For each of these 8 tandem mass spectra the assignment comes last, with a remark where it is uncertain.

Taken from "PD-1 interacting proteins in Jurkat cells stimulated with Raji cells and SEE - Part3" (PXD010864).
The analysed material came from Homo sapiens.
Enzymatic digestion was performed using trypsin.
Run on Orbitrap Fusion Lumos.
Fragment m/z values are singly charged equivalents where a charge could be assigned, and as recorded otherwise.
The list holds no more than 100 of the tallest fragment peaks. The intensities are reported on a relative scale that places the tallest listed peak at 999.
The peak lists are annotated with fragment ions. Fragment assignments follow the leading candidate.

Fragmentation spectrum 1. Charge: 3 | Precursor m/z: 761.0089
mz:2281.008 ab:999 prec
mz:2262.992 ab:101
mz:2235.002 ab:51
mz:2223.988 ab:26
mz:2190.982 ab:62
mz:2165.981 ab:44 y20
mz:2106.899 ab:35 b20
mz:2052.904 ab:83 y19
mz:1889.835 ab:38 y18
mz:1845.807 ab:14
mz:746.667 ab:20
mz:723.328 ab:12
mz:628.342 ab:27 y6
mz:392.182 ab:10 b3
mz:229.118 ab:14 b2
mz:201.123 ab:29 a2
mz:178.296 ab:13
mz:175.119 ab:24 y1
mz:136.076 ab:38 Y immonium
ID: DLYANTVLSGGSTMY(+79.97)PGIADR (0.10); else DLYANTVLSGGST(+79.97)MYPGIADR (0.10); else DLYANTVLSGGS(+79.97)TMYPGIADR (0.05); else DLYANTVLS(+79.97)GGSTMYPGIADR (0.05)

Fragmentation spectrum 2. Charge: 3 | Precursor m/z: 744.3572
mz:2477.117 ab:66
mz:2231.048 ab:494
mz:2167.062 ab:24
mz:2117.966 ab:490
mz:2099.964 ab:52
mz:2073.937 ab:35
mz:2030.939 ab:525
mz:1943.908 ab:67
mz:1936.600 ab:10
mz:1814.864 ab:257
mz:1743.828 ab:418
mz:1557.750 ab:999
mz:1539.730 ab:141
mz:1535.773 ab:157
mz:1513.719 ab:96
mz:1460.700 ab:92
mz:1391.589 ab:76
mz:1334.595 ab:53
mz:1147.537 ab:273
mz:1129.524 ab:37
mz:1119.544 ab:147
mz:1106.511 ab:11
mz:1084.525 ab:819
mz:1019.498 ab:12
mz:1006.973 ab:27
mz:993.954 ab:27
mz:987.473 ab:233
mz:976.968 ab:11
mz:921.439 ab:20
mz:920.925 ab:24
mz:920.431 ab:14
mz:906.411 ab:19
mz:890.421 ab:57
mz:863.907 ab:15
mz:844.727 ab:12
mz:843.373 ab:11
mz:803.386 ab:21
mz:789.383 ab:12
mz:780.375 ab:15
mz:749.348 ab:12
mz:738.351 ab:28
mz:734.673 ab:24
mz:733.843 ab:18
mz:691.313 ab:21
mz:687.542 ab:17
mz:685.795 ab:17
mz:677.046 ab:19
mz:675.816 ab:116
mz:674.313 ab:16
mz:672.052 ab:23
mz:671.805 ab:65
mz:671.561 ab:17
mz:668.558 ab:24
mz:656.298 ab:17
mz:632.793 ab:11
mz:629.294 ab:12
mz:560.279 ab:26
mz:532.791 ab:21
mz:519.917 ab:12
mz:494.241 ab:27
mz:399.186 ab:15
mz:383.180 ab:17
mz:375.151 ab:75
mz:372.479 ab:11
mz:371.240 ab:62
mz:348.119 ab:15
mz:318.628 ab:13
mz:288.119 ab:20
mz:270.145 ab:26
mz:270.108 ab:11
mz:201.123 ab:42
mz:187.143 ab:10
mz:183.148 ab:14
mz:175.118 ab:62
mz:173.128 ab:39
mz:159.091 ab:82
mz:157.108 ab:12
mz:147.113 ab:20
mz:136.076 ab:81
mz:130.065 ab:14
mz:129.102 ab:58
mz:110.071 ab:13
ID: unknown

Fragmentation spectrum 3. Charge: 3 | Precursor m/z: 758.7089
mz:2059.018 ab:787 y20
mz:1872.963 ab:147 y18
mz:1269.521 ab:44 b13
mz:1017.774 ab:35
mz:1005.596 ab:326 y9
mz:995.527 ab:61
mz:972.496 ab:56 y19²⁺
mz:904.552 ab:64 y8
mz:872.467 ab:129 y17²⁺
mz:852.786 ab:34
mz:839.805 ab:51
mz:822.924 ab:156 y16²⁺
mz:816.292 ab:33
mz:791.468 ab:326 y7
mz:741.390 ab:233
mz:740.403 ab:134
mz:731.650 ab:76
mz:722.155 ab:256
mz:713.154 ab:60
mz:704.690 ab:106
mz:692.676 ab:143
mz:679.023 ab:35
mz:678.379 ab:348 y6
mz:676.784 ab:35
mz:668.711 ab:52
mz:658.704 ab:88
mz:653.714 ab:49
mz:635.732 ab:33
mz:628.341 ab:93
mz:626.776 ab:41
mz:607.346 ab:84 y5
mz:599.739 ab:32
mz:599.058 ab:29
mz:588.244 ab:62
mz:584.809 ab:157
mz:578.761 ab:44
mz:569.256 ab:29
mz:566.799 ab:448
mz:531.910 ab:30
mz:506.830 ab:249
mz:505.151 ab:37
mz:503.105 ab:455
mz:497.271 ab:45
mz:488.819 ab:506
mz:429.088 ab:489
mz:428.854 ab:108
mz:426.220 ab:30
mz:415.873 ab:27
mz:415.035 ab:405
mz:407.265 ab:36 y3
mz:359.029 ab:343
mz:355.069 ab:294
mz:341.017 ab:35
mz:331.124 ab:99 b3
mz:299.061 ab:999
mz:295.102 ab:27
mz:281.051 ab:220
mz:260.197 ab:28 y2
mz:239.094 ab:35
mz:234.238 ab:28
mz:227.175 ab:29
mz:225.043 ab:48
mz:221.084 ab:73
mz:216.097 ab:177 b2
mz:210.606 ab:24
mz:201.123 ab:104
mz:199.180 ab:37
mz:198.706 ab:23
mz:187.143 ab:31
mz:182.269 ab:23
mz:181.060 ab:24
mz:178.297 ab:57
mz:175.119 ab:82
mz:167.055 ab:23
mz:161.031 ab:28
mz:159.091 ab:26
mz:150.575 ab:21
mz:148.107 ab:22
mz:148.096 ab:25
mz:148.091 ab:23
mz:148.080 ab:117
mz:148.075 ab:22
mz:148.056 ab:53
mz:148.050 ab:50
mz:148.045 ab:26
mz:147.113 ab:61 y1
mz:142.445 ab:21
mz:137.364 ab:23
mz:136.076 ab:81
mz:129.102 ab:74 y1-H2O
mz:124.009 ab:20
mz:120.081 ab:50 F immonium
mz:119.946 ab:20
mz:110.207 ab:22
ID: SQDAEVGDGTTSVTLLAAEFLK + a sodium ion in place of a proton (+21.982 Da) (site open) (0.90)

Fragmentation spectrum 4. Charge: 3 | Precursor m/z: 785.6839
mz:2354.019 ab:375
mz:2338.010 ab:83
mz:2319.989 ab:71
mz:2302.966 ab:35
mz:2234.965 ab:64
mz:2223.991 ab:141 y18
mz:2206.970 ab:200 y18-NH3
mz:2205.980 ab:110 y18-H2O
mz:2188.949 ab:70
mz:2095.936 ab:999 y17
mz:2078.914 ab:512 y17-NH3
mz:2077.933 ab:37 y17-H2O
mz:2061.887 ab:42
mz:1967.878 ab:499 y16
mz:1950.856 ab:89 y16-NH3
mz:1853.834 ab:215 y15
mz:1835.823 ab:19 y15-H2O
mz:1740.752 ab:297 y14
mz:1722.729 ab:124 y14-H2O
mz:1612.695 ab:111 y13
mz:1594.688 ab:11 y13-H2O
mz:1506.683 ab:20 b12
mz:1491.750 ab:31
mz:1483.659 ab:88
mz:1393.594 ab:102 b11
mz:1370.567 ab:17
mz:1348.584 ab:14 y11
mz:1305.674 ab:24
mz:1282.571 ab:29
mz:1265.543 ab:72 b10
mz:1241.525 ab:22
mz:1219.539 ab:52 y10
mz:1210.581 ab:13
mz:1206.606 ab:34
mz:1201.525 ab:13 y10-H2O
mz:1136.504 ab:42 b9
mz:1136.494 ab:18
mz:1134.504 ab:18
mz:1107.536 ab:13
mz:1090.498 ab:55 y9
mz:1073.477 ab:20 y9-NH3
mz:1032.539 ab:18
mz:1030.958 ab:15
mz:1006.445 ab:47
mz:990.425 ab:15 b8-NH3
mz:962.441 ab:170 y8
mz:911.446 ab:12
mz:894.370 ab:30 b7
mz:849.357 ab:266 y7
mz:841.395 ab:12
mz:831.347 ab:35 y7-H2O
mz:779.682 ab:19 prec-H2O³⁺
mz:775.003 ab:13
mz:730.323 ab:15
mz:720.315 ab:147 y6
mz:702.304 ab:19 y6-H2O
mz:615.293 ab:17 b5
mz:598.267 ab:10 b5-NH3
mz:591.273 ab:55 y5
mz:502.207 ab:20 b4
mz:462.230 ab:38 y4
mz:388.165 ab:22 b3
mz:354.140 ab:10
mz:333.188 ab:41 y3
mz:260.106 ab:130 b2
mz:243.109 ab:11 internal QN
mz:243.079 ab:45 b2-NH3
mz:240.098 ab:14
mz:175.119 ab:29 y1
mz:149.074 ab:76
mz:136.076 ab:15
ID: MQQNIQELEEQLEEEESAR with a sodium ion in place of a proton (+21.982 Da) (unlocalised) (0.90)

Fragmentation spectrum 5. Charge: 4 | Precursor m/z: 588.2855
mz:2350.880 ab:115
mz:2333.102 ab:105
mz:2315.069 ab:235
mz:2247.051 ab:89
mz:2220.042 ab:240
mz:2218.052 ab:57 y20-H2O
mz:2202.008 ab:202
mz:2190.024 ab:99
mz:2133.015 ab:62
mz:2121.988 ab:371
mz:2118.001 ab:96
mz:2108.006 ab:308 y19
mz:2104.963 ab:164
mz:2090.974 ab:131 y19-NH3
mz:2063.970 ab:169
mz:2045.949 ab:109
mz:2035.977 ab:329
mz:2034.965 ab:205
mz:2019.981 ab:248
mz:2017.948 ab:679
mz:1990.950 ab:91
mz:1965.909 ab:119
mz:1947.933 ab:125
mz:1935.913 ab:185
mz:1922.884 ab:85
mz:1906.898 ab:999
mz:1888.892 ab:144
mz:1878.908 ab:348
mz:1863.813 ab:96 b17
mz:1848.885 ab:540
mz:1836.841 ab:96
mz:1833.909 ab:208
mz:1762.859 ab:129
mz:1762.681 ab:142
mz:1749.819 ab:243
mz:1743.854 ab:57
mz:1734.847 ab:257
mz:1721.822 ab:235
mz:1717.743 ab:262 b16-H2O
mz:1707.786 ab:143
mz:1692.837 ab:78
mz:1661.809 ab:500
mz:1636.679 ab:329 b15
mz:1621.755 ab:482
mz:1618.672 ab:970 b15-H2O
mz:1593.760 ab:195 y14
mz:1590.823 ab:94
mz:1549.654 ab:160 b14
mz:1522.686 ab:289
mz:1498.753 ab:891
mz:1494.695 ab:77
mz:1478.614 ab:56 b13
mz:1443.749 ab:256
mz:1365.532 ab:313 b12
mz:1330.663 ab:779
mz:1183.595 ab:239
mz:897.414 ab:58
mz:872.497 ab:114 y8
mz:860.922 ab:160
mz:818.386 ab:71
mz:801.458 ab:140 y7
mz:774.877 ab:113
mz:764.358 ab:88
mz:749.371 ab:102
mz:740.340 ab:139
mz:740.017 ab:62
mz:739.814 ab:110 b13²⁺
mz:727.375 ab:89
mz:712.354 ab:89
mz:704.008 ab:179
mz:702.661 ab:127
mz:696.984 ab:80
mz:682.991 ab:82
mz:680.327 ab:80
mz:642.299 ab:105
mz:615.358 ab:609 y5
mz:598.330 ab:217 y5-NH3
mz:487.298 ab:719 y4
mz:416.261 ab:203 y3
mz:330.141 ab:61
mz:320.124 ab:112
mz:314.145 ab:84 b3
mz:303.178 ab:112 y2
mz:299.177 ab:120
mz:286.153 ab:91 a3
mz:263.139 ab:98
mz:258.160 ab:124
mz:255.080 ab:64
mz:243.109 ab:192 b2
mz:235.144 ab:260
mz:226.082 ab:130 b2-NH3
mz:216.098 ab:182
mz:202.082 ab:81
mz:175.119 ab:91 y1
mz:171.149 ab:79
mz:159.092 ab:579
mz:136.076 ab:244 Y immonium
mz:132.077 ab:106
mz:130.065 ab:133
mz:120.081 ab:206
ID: NQALNTDNYGHDLASVQALQR with a sodium ion in place of a proton (+21.982 Da); the site is not settled (0.90)

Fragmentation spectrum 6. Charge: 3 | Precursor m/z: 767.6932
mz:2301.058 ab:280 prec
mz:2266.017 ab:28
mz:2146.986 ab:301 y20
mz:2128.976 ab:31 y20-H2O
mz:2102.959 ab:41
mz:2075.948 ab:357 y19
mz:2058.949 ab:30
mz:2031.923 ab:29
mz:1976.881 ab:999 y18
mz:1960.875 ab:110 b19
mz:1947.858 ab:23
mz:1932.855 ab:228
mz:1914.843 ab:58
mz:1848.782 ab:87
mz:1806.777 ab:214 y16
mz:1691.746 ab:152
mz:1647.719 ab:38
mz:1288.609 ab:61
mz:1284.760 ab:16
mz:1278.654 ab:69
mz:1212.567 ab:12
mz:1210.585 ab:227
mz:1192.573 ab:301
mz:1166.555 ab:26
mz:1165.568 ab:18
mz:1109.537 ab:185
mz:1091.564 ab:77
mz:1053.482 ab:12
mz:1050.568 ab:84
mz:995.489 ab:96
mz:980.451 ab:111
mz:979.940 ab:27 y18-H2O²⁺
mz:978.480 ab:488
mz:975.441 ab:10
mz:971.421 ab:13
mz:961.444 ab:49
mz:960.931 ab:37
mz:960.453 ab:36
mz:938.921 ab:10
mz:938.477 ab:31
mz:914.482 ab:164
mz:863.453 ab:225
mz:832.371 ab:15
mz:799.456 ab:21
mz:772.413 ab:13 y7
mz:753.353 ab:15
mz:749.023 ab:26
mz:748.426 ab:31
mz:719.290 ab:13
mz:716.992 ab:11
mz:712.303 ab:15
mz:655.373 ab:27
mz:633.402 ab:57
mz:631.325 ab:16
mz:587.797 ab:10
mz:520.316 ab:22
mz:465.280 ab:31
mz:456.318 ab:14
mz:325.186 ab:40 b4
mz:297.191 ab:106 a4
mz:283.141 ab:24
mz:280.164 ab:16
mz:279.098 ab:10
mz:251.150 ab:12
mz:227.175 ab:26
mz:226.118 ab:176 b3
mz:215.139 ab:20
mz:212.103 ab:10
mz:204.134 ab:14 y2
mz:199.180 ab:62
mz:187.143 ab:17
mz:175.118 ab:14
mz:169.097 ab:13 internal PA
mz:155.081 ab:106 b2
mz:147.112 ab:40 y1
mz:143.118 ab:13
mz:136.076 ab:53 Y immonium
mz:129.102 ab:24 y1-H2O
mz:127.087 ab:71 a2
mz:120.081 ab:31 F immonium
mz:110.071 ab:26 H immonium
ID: GPAVGIDLGTTYSC(+57.02)VGVFQHGK with a calcium ion in place of two protons (+37.947 Da) (unlocalised) (0.40)

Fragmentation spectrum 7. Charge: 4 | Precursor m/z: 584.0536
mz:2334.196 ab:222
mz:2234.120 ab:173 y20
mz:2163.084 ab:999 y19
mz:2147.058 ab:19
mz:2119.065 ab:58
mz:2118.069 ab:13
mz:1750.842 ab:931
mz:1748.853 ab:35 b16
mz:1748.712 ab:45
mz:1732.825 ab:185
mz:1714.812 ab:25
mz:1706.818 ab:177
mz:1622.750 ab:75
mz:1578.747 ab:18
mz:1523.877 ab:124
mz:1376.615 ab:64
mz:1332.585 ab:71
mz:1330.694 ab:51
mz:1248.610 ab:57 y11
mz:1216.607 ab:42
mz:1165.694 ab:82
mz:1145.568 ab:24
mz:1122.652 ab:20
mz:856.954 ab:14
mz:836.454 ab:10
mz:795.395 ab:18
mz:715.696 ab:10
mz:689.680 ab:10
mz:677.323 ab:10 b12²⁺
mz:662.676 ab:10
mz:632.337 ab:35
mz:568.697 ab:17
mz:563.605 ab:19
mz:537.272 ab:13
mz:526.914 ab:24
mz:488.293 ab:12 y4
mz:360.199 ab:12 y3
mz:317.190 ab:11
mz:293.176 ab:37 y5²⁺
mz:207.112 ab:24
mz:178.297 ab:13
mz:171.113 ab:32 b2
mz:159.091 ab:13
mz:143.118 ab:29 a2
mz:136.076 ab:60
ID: VAPEEHPVLLTEAPLNPKANR with a calcium ion in place of two protons (+37.947 Da); the site is not settled (0.40)

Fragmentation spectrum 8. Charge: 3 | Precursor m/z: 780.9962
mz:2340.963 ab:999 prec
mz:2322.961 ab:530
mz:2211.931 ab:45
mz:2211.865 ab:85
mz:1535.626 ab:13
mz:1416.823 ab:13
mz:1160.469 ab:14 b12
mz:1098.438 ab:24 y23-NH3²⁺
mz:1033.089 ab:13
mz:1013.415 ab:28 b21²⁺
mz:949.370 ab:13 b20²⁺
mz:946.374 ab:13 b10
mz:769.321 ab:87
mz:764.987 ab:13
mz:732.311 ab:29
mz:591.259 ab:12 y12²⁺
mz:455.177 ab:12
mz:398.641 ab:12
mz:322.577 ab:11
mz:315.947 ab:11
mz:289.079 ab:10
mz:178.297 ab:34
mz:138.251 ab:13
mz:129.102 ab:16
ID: KGAGDGSDEEVDGKADGAEAKPAE with a calcium ion in place of two protons (+37.947 Da) (unlocalised) (0.40)